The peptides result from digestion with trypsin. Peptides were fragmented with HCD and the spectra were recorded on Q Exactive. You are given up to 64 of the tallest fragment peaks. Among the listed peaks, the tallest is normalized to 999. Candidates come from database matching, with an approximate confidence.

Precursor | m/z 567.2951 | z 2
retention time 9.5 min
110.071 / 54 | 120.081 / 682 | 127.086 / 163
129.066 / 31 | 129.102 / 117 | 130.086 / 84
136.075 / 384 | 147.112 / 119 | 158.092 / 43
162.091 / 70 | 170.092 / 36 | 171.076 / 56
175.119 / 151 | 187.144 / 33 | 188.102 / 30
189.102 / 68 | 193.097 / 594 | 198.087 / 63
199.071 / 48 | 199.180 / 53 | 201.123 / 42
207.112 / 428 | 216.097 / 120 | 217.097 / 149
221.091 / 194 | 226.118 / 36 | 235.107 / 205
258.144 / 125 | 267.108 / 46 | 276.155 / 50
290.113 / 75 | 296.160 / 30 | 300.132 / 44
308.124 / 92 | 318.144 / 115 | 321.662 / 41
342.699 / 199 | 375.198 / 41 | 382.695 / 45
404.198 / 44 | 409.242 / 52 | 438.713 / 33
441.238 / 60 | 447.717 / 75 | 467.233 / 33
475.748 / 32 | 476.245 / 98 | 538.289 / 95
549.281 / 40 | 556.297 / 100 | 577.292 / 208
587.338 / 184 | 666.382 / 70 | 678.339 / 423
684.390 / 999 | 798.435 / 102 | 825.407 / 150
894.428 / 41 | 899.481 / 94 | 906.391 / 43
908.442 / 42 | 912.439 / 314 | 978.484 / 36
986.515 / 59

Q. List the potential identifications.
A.
1) FSTNPPTIEK | 99%

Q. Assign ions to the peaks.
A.
120.081 F immonium
129.102 y1-H2O
130.086 y1-NH3
147.112 y1
188.102 TN-CO internal
198.087 TN-H2O internal
207.112 a2
216.097 TN internal
217.097 b2-H2O
235.107 b2
258.144 y2-H2O
276.155 y2
296.160 PPT internal
318.144 b3-H2O
342.699 y6++
409.242 PPTI internal
441.238 y8-H2O++
538.289 PPTIE internal
587.338 y5
666.382 y6-H2O
684.390 y6
798.435 y7
899.481 y8
986.515 y9

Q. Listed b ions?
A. b2.

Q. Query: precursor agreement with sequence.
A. Calc. m/z 567.2955, error -0.7 ppm.

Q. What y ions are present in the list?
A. y1, y2, y5, y6, y7, y8 and y9.